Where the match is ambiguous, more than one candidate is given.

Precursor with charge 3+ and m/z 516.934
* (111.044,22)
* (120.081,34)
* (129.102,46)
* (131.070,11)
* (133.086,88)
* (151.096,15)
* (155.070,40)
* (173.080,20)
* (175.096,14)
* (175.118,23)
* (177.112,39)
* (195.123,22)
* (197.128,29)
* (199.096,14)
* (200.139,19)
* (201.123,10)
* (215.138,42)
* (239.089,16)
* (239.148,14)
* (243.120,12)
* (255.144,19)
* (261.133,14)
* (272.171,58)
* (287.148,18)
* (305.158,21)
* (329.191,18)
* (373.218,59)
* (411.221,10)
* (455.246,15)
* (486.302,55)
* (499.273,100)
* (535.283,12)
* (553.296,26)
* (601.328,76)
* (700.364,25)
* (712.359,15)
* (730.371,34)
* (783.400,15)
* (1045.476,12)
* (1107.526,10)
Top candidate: ELAKEFTEDLTPR
Match probability: 99%
Other possibilities: none
Mods: none
Molecular formula: C68H109N17O24
Monoisotopic mass: 1547.7831 Da
Intensity explained: 44%
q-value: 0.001
Neutral mass: 1547.780 Da
Order not shown by the fragments: E1-K4, E5-T7
Peak labels:
Imm-F 120.081
y1 175.118
internal AK 200.139
a2 215.138
y2-NH3 255.144
y2 272.171
y3 373.218
y4 486.302
b5-H2O 553.296
y5 601.328
b6-H2O 700.364
y6-H2O 712.359
y6 730.371
b9-H2O 1045.476
y9 1107.526

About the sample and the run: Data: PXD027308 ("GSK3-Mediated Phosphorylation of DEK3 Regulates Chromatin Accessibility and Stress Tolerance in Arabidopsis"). Sample organism: Arabidopsis thaliana. Sample details: material: seedling nuclei; time: 10 days old; genotype: DEK3 T313A-GFP (phospho-null); treatment: GFP immunoprecipitation; extract: anti-GFP pull-down of cross-linked nuclear extract. The protease here was trypsin. Fragment spectra were generated by HCD and measured on Q Exactive.